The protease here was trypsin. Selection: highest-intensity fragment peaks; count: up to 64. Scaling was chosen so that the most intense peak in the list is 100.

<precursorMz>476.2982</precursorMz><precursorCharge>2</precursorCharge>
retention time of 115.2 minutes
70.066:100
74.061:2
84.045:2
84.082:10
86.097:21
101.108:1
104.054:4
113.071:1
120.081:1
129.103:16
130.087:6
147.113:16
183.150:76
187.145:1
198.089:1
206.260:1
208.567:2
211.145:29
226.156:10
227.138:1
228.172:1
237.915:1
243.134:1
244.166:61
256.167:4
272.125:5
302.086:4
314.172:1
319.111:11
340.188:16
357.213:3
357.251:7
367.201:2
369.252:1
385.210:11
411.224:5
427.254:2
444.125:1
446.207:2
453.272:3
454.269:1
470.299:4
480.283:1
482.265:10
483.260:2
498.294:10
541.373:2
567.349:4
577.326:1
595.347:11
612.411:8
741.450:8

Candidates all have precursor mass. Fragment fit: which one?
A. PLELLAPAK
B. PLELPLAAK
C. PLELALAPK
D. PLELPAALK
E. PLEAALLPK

Candidate E: PLEAALLPK.

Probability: 99%
Marked peaks: 70.066 is imm(P) | 84.045 is imm(E-H2O) | 84.082 is imm(K-NH3) | 86.097 is imm(L/I) | 101.108 is imm(K) | 129.103 is y1-H2O | 130.087 is y1-NH3 | 147.113 is y1 | 183.150 is a2 | 211.145 is b2 | 226.156 is y2-H2O | 227.138 is y2-NH3 | 243.134 is int(LE) | 244.166 is y2 | 256.167 is int(AAL) | 272.125 is int(EAA) | 314.172 is int(LEA) | 340.188 is b3 | 357.251 is y3 | 369.252 is int(AALL) | 385.210 is int(LEAA) | 411.224 is b4 | 454.269 is a5 | 482.265 is b5 | 541.373 is y5 | 567.349 is a6 | 595.347 is b6 | 612.411 is y6 | 741.450 is y7